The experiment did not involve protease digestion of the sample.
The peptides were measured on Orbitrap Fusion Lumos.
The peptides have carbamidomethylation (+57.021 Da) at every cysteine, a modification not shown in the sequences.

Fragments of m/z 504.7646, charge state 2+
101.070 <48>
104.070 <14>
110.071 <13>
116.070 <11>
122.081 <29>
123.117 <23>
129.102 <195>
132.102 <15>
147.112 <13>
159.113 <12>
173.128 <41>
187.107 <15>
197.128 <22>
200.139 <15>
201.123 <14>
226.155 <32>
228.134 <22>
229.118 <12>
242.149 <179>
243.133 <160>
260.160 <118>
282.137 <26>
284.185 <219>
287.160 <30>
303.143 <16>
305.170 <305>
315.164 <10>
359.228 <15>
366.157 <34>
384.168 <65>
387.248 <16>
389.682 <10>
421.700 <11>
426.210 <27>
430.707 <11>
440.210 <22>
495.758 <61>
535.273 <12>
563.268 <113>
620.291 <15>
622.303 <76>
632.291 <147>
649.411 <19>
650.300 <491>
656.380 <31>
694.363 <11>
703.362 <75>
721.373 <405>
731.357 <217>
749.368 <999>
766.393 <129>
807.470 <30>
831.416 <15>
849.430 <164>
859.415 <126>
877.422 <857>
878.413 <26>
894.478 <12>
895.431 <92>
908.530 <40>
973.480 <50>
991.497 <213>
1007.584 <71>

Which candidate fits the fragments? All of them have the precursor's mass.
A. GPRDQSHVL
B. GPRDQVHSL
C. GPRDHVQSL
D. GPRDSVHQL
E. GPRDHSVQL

Option: E; peptide: GPRDHSVQL.

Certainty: near certain
Fragment annotation: {"b7": 749.368, "b8": 877.422, "b6": 650.300, "a7": 721.373, "b7-H2O": 731.357, "y2-H2O": 242.149, "a8": 849.430, "y2-NH3": 243.133, "b6-H2O": 632.291, "b8-H2O": 859.415, "y2": 260.160, "b5": 563.268, "a6": 622.303, "parent-H2O++": 495.758, "imm(Q)": 101.070, "b4": 426.210, "b5++": 282.137, "VQ internal": 228.134, "SV internal": 187.107, "VQ-CO internal": 200.139, "y1": 132.102, "y3": 359.228, "imm(H)": 110.071, "SV-CO internal": 159.113, "a5": 535.273, "b8-NH3++": 430.707, "SVQ internal": 315.164}